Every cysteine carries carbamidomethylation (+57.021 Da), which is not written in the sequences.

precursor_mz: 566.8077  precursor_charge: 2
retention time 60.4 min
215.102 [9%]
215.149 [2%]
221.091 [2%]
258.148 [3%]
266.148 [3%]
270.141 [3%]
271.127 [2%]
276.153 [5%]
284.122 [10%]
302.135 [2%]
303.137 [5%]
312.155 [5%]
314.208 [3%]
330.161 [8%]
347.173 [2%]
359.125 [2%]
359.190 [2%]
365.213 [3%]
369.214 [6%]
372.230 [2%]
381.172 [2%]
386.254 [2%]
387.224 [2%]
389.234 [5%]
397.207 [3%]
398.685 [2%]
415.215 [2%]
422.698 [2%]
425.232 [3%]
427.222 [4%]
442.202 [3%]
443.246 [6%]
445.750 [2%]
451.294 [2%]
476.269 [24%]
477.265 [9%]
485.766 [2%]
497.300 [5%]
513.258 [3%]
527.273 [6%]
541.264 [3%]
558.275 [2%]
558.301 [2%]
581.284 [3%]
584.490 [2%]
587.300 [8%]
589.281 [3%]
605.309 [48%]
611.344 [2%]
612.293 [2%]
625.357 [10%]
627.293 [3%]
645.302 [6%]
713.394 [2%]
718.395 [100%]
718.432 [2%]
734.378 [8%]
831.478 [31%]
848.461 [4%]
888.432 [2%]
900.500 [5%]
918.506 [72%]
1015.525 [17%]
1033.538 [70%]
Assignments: {"b2": 215.10, "y2-H2O": 258.15, "y2": 276.15, "b3-H2O": 284.12, "b3": 302.14, "int SLL": 314.21, "a4": 387.22, "y3": 389.23, "b4-H2O": 397.21, "b4": 415.22, "int SLLE": 443.25, "y4": 476.27, "precursor-NH3^2": 558.30, "y5-H2O": 587.30, "y5": 605.31, "y6": 718.40, "y7": 831.48, "y8-H2O": 900.50, "y8": 918.51, "y9-H2O": 1015.53, "y9": 1033.54}
Assignment: VDSLLESLEK [near certain, 99%]
Chemical formula: C49H85N11O19; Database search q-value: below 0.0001; Residues the ladder does not order: E9-K10

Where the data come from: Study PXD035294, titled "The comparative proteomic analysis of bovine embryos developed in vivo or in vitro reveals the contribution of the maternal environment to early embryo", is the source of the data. Sample species: Bos taurus. Digestion protease: trypsin. The data come from timsTOF.